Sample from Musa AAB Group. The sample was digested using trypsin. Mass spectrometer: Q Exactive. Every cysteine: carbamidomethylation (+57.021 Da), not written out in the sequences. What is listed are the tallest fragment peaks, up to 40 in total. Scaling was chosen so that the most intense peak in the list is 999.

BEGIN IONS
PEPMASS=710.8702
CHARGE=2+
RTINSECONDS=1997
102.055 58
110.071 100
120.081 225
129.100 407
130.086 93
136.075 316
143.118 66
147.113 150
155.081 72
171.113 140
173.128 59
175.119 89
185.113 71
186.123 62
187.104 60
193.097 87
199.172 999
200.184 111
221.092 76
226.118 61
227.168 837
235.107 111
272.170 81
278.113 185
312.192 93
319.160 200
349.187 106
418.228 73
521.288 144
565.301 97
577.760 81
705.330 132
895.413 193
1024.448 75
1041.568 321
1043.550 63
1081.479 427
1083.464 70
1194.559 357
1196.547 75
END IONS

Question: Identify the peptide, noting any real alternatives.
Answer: LLLGESNEFVGDK, secure, 99%

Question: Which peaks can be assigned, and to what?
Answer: 102.055 (imm E) | 120.081 (imm F) | 130.086 (y1-17) | 147.113 (y1) | 319.160 (y3) | 418.228 (y4) | 565.301 (y5) | 895.413 (y8) | 1024.448 (y9) | 1081.479 (y10) | 1194.559 (y11)

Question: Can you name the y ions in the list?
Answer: y1, y3, y4, y5, y8, y9, y10 and y11.

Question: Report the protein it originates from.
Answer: Triosephosphate isomerase, cytosolic (GSMUA_282940.1, A0A804JAI6, Musa acuminata), residues 101 to 113 (other genes whose proteins hold it: 2).